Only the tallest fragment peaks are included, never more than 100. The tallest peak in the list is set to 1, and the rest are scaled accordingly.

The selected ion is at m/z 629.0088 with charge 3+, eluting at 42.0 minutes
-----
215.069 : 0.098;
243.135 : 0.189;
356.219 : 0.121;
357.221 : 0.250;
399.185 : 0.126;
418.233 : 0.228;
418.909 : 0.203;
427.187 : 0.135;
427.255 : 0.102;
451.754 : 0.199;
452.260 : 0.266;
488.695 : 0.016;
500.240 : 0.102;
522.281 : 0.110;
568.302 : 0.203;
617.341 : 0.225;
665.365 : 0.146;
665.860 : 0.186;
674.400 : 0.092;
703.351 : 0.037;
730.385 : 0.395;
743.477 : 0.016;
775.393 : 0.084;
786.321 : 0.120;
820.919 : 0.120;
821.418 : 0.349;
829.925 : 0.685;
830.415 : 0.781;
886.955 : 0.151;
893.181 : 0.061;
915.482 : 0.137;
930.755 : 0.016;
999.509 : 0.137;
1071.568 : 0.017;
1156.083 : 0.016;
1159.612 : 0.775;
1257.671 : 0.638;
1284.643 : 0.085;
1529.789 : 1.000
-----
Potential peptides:
1) LLEAEAVAADLDLTRER - 90%
Calculated monoisotopic mass: 1883.9953 Da
Mass error: +4.9 ppm
Backbone bonds with an ion: 7 of 16
Taxon: Chlamydomonas reinhardtii
Stretches of unproven order: A6-V7, A8-D10, L11-D12, L13-R17
Fragment ions: 243.135 int LE | 356.219 b(3) | 427.255 b(4) | 451.754 y(7)²⁺ | 665.365 y(12)²⁺ | 674.400 y(5) | 820.919 y(15)-H2O²⁺ | 821.418 y(15)-NH3²⁺ | 829.925 y(15)²⁺ | 999.509 y(8)-H2O | 1159.612 y(10) | 1529.789 y(14)

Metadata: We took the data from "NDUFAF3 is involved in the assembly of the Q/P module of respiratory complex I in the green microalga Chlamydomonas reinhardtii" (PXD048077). Organism(s): Chlamydomonas reinhardtii. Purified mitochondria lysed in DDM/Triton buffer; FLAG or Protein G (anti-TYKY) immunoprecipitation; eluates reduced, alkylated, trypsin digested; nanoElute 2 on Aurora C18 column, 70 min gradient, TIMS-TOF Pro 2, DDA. Conditions of this sample: material: purified mitochondria; extract: immunoprecipitation eluate. Protease: trypsin. The spectra were recorded on Q Exactive.